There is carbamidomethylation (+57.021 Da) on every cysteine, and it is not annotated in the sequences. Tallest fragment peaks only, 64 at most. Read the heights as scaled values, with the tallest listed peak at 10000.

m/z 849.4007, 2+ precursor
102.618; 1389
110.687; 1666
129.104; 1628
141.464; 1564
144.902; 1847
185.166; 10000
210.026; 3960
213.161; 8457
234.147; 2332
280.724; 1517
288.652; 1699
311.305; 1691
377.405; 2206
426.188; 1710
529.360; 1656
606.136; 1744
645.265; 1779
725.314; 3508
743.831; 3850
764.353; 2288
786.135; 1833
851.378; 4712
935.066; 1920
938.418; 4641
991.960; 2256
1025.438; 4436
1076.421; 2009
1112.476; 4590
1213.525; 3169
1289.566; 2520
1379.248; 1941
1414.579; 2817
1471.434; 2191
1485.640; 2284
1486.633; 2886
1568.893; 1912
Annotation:
y(2): 234.147
y(10): 764.353
y(11): 851.378
y(12): 938.418
y(13): 1025.438
y(14): 1112.476
y(15): 1213.525
y(18): 1414.579
y(19): 1485.640
b(2): 213.161
a(2): 185.166
y(19) 13C: 1486.633
Suggested sequence: LVAGGSTSSSSGGGGSGSASK
Reliability: fairly high, 90%
Close rivals: -
PTMs: none
Precursor error: +0.3 ppm
Backbone bonds with an ion: 9 of 20
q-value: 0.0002
Measured neutral mass: 1696.787 Da

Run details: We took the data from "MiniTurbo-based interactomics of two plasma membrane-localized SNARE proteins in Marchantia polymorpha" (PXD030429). The sample originates from Marchantia polymorpha. enzyme=trypsin. Spectra were acquired by HCD fragmentation; the instrument was Q Exactive.